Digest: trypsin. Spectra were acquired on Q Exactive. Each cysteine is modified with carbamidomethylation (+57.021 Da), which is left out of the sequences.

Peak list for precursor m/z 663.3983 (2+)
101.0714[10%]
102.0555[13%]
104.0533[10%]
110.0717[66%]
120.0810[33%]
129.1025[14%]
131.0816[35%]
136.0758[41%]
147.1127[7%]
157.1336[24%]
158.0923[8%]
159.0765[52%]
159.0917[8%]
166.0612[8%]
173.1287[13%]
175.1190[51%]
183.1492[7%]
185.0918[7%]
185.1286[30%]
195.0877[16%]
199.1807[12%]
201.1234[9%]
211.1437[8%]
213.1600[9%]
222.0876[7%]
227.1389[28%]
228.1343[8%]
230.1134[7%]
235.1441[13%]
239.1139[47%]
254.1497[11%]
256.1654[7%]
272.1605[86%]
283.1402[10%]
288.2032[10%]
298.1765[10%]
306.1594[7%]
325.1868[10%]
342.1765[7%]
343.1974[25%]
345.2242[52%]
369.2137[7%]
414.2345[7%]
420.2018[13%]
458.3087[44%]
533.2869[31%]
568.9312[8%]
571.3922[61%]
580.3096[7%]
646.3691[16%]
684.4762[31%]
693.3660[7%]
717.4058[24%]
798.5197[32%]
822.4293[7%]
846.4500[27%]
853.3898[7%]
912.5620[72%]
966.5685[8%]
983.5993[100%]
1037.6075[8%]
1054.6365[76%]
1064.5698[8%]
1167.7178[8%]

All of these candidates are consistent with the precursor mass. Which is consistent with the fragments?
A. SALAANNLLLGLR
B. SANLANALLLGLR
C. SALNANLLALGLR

Final answer: A, SALAANNLLLGLR.

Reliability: very high
Peak identities:
ion	m/z
y9	983.5993
b3	272.1605
y10	1054.6365
y8	912.5620
y5	571.3922
y3	345.2242
b2	159.0765
y1	175.1190
y4	458.3087
a2	131.0816
y7	798.5197
y6	684.4762
int(AL)	185.1286
b4	343.1974
int(AL-CO)	157.1336
b3-H2O	254.1497
y2	288.2032
b4-H2O	325.1868
y9-NH3	966.5685
y11	1167.7178
y10-NH3	1037.6075
y1-NH3	158.0923
int(NL)	228.1343
b5	414.2345
int(ALA)	256.1654
int(NNL)	342.1765